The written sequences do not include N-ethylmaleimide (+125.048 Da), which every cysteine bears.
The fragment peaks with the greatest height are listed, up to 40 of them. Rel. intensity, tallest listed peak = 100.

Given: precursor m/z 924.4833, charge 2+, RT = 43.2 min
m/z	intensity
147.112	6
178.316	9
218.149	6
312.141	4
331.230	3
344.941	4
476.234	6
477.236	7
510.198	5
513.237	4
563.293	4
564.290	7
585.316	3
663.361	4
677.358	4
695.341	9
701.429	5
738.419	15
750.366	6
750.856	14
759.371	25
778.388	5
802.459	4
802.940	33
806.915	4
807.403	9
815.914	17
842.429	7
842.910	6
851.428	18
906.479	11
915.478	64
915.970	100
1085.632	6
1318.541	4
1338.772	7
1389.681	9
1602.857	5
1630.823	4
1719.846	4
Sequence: QDEHPRPSVTLEQLAK (high)
Modified residues: none; Backbone bonds with an ion: 10 of 15; Measured neutral mass: 1846.952 Da; Order not fixed by the main ion series: Q1-D2, P5-R6, P7-V9, L11-E12
Fragment matches:
y1 147.11
y2 218.15
y3 331.23
b4 510.20
b12 2+ 695.34
y6 701.43
y13 2+ 738.42
b13-H2O 2+ 750.37
b13-NH3 2+ 750.86
b13 2+ 759.37
y7 802.46
y14 2+ 802.94
b14-H2O 2+ 806.92
b14-NH3 2+ 807.40
b14 2+ 815.91
b15-H2O 2+ 842.43
b15-NH3 2+ 842.91
b15 2+ 851.43
prec-H2O 2+ 915.48
prec-NH3 2+ 915.97
y10 1085.63
y12 1338.77
b12 1389.68
b14 1630.82

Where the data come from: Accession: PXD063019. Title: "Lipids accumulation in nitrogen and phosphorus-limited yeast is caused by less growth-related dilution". Species listed for the study: Yarrowia lipolytica and Rhodotorula toruloides. Conditions of this sample: strain: IFO0880; material: cells; method: label-free data-dependent acquisition, Orbitrap Fusion Lumos. Proteins were cut into peptides with trypsin. Precursor fragmentation: HCD.